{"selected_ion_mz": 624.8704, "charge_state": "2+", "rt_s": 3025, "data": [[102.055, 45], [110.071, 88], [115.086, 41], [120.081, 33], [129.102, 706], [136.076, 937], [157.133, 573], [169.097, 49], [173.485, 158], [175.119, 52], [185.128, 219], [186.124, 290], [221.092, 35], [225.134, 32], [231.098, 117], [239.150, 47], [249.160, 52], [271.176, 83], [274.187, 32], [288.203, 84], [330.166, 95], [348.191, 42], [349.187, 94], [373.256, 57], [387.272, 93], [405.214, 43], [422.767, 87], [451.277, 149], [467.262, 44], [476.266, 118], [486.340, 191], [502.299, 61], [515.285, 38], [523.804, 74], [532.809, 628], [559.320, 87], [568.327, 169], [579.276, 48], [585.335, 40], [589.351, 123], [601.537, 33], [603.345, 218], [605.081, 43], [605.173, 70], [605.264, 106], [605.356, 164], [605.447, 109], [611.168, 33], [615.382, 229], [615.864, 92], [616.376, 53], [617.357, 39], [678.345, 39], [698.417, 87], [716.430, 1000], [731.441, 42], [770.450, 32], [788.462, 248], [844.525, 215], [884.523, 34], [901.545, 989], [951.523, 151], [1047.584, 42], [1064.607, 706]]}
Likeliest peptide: ALYGKTEVVRL
Match confidence: 99%
Modifications: none
Calculated monoisotopic mass: 1247.7238 Da
Intensity explained: 70%
Protein's organism: Homo sapiens
Precursor neutral mass: 1247.726 Da
Order not fixed by the main ion series: none
Ion assignments: 102.055 is imm. E | 136.076 is imm. Y | 157.133 is a2 | 185.128 is b2 | 186.124 is internal GK | 221.092 is internal YG | 231.098 is internal TE | 271.176 is y2-NH3 | 288.203 is y2 | 330.166 is internal TEV | 348.191 is b3 | 349.187 is internal YGK | 387.272 is y3 | 405.214 is b4 | 422.767 is y7++ | 451.277 is y8++ | 486.340 is y4 | 523.804 is y9-H2O++ | 532.809 is y9++ | 559.320 is b10++ | 589.351 is y10++ | 615.382 is y5 | 615.864 is precursor-H2O++ | 698.417 is y6-H2O | 716.430 is y6 | 844.525 is y7 | 884.523 is y8-NH3 | 901.545 is y8 | 1047.584 is y9-NH3 | 1064.607 is y9

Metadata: The sample under study is from Homo sapiens. Sample conditions: run type: fraction series; strain: SK-N-MC expressing HLA-A*02:01; material: cells; health: Ewing sarcoma; treatment: interferon gamma; dose: 100 IU/mL; time: 24 h; extract: HLA class I peptides (bb7.2 immunoprecipitation); fraction: 10. Peptides analyzed as is, no protease digest. The spectra come from Orbitrap Fusion, and fragmentation was by HCD.